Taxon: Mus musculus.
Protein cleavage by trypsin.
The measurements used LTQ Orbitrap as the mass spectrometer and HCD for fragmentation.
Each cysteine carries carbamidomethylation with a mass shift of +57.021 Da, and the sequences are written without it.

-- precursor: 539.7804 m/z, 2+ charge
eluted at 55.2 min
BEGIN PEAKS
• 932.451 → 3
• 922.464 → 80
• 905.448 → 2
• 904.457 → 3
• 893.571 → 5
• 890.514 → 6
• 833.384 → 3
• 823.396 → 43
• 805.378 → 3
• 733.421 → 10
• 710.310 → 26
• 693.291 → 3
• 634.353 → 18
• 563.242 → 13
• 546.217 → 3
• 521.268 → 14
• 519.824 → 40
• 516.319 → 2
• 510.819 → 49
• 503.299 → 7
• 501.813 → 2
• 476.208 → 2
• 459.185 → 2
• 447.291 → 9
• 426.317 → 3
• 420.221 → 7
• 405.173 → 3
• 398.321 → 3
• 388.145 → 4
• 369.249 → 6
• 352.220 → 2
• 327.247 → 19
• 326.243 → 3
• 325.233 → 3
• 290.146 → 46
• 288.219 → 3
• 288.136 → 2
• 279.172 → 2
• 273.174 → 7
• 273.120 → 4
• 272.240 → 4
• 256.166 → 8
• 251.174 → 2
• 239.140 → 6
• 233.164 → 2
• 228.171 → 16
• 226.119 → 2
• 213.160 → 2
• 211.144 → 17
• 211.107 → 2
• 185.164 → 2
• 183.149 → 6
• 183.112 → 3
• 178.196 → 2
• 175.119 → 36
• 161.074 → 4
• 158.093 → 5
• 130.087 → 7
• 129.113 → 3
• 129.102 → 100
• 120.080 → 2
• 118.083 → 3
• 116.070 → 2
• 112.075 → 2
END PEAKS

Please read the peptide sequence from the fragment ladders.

The precursor sits at m/z 539.7804 with charge 2+, so the neutral mass is 1077.546 Da.

y series, C-terminal residue first, counted from water plus a proton (19.018):
y1 175.119: +156.101 = R
y2 290.146: +115.027 = D
y3 405.173: +115.027 = D
y4 476.208: +71.035 = A
y5 563.242: +87.034 = S
y6 710.310: +147.068 = F
y7 823.396: +113.086 = L/I
y8 922.464: +99.068 = V
Gap between the last y ion and the whole peptide (MH+): 156.09 = maybe R, or G + V; order not shown

The b-ion series, read from the N-terminus, with a start of 1.007 (one proton):
b2 256.166: +255.159 = maybe R + V; order not shown
b3 369.249: +113.083 = L/I
b4 516.319: +147.070 = F

Combined: <156.09>VLFSADDR. These steps give only the mass of each gap. Leu and Ile weigh the same, so both are written L.

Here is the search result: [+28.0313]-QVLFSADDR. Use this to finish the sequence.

[+28.0313]-Q accounts for the 156.09 gap (calc. 156.090).
The whole peptide comes to 1077.545 Da, against 1077.546 measured.

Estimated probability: 0.90
Labelled peaks:
  120.080 immonium F
  129.102 a1+
  129.113 immonium R
  158.093 y1-NH3+
  175.119 y1+
  185.164 internal-VL-CO
  213.160 internal-VL
  228.171 a2+
  239.140 b2-NH3+
  256.166 b2+
  273.120 y2-NH3+
  290.146 y2+
  352.220 b3-NH3+
  369.249 b3+
  388.145 y3-NH3+
  405.173 y3+
  459.185 y4-NH3+
  476.208 y4+
  516.319 b4+
  546.217 y5-NH3+
  563.242 y5+
  693.291 y6-NH3+
  710.310 y6+
  805.378 y7-H2O+
  823.396 y7+
  922.464 y8+